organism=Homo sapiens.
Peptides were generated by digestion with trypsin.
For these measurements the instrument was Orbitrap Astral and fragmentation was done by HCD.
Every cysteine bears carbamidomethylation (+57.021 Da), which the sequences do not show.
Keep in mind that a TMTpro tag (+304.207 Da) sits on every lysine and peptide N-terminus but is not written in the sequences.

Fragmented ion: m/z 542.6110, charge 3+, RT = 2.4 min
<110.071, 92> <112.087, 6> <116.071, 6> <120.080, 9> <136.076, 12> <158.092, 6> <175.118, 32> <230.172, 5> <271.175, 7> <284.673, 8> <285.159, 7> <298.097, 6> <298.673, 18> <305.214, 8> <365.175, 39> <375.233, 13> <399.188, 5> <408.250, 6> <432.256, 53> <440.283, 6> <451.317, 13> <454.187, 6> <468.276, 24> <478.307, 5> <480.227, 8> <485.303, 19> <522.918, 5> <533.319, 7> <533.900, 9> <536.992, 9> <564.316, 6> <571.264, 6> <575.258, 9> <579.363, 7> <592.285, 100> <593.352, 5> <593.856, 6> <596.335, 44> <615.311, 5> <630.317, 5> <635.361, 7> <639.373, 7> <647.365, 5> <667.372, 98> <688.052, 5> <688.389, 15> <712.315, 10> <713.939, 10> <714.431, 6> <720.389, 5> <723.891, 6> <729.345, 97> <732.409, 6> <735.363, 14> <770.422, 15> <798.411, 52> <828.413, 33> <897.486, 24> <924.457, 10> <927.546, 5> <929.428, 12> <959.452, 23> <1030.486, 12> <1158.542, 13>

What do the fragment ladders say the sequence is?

The neutral mass of the precursor (m/z 542.6110, 3+) is 1624.811 Da.

y series, C-terminal end first, starting from the mass of water plus a proton (19.018):
y1 175.118: +156.100 = R
y3 375.233: +200.115 = a gap, perhaps L/I + S, or T + V
y4 432.256: +57.023 = G
y5 592.285: +160.029 = C(+57.02)
y6 729.345: +137.060 = H
y7 828.413: +99.068 = V
y8 959.452: +131.039 = M
y9 1030.486: +71.034 = A
y10 1158.542: +128.056 = Q
Beyond the last y ion, up to the whole peptide (MH+): 467.28 = Y with the terminal +304.21

Beginning at a proton (1.007), read the b ions from the N-terminus:
b1 468.276: +467.269 = Y with the terminal +304.21
b2 596.335: +128.059 = Q
b3 667.372: +71.037 = A
b4 798.411: +131.039 = M
b5 897.486: +99.075 = V

Combined: YQAMVHCG{200.115}R. These steps give only the mass of each gap.

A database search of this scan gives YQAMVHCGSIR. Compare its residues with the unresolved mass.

SI accounts for the 200.115 gap (calc. 200.116).
Whole peptide: calculated 1624.814 Da, measured 1624.811.

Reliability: 99%
Fragment matches:
mz,ion
110.071,immonium H
112.087,immonium R-NH3
136.076,immonium Y
158.092,y1-NH3
175.118,y1
271.175,y2-NH3
298.097,HC internal
305.214,cleaved tag
365.175,y6(2+)
375.233,y3
432.256,y4
440.283,a1
454.187,VHCG internal
468.276,b1
480.227,y8(2+)
571.264,y10-NH3(2+)
575.258,y5-NH3
592.285,y5
596.335,b2
639.373,a3
667.372,b3
712.315,y6-NH3
729.345,y6
770.422,a4
798.411,b4
828.413,y7
897.486,b5
959.452,y8
1030.486,y9
1158.542,y10